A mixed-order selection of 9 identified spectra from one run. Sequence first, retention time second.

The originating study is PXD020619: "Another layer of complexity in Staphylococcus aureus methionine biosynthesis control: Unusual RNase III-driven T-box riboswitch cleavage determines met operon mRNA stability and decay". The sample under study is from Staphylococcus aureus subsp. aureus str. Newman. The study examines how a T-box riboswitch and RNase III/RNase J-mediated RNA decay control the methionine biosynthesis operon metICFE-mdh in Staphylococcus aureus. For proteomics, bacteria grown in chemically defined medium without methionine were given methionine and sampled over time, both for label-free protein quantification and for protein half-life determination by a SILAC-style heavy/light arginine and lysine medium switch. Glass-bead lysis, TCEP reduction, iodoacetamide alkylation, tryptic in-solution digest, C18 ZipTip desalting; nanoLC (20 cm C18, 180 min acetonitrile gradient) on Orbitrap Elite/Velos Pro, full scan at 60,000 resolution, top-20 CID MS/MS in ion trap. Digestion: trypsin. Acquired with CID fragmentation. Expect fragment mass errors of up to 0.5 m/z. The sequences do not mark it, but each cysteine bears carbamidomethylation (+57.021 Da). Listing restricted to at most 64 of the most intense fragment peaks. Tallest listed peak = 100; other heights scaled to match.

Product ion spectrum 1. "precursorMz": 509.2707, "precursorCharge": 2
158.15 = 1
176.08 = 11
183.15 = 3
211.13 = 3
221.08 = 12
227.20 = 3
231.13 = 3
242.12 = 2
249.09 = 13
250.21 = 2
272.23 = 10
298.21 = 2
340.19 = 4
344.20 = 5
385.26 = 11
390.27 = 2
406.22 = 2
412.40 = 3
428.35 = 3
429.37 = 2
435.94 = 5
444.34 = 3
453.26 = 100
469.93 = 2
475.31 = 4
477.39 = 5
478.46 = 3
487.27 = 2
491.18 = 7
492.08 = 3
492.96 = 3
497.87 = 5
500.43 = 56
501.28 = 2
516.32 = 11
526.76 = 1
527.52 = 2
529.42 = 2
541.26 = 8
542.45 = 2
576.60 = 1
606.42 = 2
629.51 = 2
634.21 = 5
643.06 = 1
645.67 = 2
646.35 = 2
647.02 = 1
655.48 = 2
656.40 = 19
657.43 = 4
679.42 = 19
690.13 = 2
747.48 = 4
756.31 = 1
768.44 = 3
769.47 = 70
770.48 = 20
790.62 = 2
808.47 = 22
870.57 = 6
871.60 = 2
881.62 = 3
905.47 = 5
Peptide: FTLDEGLSK(+8.01), secure
Peak annotations: 221.08 a2; 231.13 b2-H2O; 242.12 y2; 249.09 b2; 344.20 b3-H2O; 385.26 y7²⁺; 412.40 y4; 435.94 y8²⁺; 477.39 b4; 500.43 prec-H2O²⁺; 541.26 y5; 542.45 y5+i; 656.40 y6; 657.43 y6+i; 769.47 y7; 770.48 y7+i; 870.57 y8; 871.60 y8+i
RT (min): 72.9

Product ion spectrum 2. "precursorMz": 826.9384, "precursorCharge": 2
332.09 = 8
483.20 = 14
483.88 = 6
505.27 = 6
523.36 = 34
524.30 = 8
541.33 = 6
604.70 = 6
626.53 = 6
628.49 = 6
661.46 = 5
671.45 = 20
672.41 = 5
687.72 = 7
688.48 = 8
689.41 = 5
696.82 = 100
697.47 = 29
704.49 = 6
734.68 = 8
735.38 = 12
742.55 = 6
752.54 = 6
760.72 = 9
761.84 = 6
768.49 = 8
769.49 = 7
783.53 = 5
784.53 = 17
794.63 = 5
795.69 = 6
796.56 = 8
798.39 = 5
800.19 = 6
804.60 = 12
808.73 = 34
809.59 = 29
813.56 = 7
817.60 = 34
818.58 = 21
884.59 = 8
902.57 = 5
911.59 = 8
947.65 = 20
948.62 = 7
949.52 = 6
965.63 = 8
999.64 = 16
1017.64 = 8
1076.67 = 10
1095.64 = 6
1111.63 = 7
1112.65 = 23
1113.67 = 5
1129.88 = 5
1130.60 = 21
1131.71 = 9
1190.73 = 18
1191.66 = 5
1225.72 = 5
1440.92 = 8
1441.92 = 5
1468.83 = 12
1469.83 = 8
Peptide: MEALNEYIR(+10.01)PQLR(+10.01), secure
Peak annotations: 332.09 b3; 483.20 y7²⁺; 505.27 y4-H2O; 523.36 y4; 524.30 y4+i; 541.33 b5-H2O; 661.46 y10²⁺; 671.45 y5-H2O or b6-NH3; 688.48 b6; 696.82 y11²⁺; 784.53 y6-H2O; 817.60 prec-H2O²⁺; 947.65 y7-H2O or b8-NH3; 965.63 y7; 1076.67 y8-H2O; 1112.65 b9-H2O; 1130.60 b9; 1131.71 b9+i; 1190.73 y9-H2O; 1468.83 b12; 1469.83 b12+i
RT (min): 80.2

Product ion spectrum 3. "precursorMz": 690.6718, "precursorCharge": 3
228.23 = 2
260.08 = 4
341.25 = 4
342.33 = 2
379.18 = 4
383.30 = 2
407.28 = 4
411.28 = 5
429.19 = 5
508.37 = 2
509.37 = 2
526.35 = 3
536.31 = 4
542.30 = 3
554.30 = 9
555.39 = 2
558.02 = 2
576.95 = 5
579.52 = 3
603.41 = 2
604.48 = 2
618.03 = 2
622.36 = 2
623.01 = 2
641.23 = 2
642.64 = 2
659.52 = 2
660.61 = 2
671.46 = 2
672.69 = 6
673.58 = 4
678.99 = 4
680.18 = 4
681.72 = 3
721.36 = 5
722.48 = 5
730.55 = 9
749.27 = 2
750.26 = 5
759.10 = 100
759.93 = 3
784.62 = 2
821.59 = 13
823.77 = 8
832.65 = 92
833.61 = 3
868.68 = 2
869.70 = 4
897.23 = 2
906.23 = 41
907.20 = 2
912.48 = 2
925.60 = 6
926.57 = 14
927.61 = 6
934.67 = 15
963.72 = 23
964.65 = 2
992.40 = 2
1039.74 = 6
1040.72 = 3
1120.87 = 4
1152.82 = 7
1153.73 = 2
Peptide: SGDFFGTDEFDK(+8.01)ITFVTK(+8.01), secure
Peak annotations: 260.08 b3; 407.28 b4; 536.31 b5-H2O; 554.30 b5; 555.39 b5+i; 558.02 y9²⁺; 622.36 y10²⁺; 730.55 y12²⁺; 759.10 y13²⁺; 832.65 y14²⁺; 906.23 y15²⁺; 963.72 y16²⁺
RT (min): 127.2

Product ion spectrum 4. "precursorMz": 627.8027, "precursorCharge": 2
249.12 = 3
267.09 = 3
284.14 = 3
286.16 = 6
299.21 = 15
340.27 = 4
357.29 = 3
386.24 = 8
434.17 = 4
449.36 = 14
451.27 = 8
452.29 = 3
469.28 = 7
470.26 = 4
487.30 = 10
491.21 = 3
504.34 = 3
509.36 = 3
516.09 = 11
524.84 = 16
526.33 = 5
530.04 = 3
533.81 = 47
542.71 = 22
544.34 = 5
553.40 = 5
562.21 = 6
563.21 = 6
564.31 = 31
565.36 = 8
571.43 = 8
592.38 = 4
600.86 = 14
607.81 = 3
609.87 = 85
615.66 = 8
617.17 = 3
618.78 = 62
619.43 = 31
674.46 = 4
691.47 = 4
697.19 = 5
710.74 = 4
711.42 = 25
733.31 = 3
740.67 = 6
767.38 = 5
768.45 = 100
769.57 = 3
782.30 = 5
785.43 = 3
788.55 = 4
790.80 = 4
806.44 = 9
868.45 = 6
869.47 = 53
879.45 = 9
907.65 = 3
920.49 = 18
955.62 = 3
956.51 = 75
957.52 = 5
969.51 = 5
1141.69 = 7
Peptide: LGQSTGFDYTR(+10.01), secure
Peak annotations: 286.16 y2; 299.21 b3; 386.24 b4; 449.36 y3; 469.28 b5-H2O; 487.30 b5; 526.33 b6-H2O; 533.81 y9-H2O²⁺; 542.71 y9²⁺; 544.34 b6; 564.31 y4; 565.36 y4+i; 571.43 y10²⁺; 618.78 prec-H2O²⁺; 674.46 b7-NH3; 691.47 b7; 711.42 y5; 768.45 y6; 769.57 y6+i; 806.44 b8; 869.47 y7; 956.51 y8; 957.52 y8+i; 969.51 b9; 1141.69 y10
RT (min): 57.5

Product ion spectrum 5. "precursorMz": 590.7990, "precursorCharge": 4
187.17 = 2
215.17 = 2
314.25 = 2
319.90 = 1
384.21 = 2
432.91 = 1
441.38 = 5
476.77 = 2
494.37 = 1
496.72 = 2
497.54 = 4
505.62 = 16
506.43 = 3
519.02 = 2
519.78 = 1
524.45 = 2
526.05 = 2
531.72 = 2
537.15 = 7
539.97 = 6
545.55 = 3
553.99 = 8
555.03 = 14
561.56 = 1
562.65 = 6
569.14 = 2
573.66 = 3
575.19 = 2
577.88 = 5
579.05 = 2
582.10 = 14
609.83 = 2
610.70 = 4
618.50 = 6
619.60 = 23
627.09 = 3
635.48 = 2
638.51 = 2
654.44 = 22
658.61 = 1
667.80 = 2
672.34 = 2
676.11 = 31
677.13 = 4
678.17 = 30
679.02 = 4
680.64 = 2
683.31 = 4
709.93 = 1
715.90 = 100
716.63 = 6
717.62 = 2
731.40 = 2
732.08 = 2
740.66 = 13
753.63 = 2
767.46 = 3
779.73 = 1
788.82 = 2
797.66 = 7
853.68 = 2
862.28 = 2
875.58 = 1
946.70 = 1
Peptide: FR(+10.01)PINENELEVGAFK(+8.01)DVNHN, secure
Peak annotations: 476.77 y8²⁺; 505.62 b8²⁺ or y9²⁺; 555.03 y10²⁺; 619.60 y11²⁺; 676.11 y12²⁺; 740.66 y13²⁺ or b13²⁺; 767.46 b6; 797.66 y14²⁺
RT (min): 82.2

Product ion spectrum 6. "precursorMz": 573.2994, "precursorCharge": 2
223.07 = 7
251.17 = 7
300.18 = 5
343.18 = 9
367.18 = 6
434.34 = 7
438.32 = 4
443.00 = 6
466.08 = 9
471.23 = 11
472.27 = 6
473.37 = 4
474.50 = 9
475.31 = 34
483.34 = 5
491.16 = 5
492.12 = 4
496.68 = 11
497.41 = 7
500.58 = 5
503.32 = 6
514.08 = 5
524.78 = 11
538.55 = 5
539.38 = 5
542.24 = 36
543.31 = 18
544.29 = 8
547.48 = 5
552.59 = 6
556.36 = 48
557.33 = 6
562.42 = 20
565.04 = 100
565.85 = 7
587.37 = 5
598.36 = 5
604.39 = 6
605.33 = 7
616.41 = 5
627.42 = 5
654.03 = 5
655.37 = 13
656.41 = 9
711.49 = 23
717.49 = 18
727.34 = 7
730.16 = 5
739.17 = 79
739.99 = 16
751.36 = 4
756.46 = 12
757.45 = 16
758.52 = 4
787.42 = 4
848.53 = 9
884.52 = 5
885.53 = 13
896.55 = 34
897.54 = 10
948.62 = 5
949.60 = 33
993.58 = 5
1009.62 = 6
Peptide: FNQTLAQTGR(+10.01), secure
Peak annotations: 343.18 y3; 471.23 y4; 491.16 b4; 542.24 y5; 604.39 b5; 655.37 y6; 756.46 y7; 884.52 y8
RT (min): 38.2

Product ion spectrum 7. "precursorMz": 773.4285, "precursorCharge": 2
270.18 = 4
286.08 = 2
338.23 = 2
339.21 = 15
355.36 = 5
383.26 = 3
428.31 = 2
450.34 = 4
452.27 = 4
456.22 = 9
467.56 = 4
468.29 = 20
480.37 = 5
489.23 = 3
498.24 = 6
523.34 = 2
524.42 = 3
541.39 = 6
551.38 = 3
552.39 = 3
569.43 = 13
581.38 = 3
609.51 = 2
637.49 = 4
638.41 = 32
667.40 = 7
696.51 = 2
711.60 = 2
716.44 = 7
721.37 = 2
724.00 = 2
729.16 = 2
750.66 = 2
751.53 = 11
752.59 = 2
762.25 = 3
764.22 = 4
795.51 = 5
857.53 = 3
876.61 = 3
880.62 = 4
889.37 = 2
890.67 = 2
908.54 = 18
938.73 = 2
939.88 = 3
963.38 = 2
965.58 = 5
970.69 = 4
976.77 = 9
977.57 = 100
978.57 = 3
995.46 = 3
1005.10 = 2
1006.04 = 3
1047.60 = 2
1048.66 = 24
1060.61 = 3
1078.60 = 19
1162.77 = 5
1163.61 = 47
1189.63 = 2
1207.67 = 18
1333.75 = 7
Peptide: VLGIDAPEIGIEPGR(+10.01), secure
Peak annotations: 270.18 b3; 339.21 y3; 355.36 a4; 383.26 b4; 450.34 y4-H2O; 468.29 y4; 480.37 b5-H2O; 498.24 b5; 541.39 a6; 551.38 b6-H2O; 569.43 b6; 581.38 y5; 638.41 y6; 667.40 y13²⁺; 724.00 y14²⁺; 751.53 y7; 752.59 y7+i; 795.51 b8; 908.54 b9; 965.58 b10; 977.57 y9; 978.57 y9+i; 1048.66 y10; 1060.61 b11-H2O; 1078.60 b11; 1163.61 y11; 1189.63 b12-H2O; 1207.67 b12
RT (min): 108.7

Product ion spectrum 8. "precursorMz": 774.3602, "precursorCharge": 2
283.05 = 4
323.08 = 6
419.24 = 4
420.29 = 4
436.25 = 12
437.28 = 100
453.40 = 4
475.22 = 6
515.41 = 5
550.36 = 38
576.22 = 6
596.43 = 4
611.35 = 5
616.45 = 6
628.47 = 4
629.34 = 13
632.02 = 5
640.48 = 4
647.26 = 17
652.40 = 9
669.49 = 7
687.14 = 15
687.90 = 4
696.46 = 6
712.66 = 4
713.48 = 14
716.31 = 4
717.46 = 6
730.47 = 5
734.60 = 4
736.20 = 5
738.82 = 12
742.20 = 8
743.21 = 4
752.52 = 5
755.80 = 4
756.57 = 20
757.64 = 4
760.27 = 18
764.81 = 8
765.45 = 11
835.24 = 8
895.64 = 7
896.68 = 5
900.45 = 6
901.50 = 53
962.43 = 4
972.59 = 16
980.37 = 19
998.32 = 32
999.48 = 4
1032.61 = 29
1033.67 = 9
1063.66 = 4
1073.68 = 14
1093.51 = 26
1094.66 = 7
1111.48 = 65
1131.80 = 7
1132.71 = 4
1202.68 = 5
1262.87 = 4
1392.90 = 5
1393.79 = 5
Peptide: TDEETAMGYIPNAK(+8.01), secure
Peak annotations: 419.24 y4-H2O; 420.29 y4-NH3; 437.28 y4; 475.22 b4; 550.36 y5; 576.22 b5; 629.34 b6-H2O; 647.26 b6; 696.46 y6-NH3; 713.48 y6; 752.52 y7-H2O; 760.27 b7-H2O; 765.45 prec-H2O²⁺; 835.24 b8; 901.50 y8; 972.59 y9; 980.37 b9-H2O; 998.32 b9; 999.48 b9+i; 1073.68 y10; 1093.51 b10-H2O; 1094.66 b10-H2O+i; 1111.48 b10; 1202.68 y11
RT (min): 77.5

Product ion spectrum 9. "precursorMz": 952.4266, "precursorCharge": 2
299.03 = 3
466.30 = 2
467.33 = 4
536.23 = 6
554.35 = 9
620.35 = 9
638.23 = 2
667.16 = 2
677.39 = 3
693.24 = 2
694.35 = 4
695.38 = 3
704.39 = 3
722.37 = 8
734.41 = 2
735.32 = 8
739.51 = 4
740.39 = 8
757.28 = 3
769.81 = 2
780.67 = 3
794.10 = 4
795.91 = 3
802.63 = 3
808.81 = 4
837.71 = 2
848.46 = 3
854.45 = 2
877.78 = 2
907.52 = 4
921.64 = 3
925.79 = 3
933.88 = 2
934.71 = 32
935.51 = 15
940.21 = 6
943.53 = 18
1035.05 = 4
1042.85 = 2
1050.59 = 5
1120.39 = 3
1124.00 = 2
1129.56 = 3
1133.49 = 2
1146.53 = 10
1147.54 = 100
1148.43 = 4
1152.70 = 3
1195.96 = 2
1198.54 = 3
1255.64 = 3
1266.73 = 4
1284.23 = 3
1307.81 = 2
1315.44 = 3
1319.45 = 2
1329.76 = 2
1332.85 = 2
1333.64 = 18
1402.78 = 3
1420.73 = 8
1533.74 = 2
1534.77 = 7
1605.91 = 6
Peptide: QGIANSWPDSIDTSCSR(+10.01), secure
Peak annotations: 466.30 b5-H2O; 467.33 b5-NH3; 554.35 b6-NH3; 620.35 y5; 735.32 y6; 739.51 b7-H2O; 740.39 b7-NH3; 848.46 y7; 854.45 b8; 935.51 y8; 943.53 prec-H2O²⁺; 1050.59 y9; 1129.56 y10-H2O; 1147.54 y10; 1148.43 y10+i; 1152.70 b11-NH3; 1266.73 b12-H2O; 1333.64 y11; 1402.78 y12-H2O; 1420.73 y12; 1534.77 y13; 1605.91 y14
RT (min): 84.7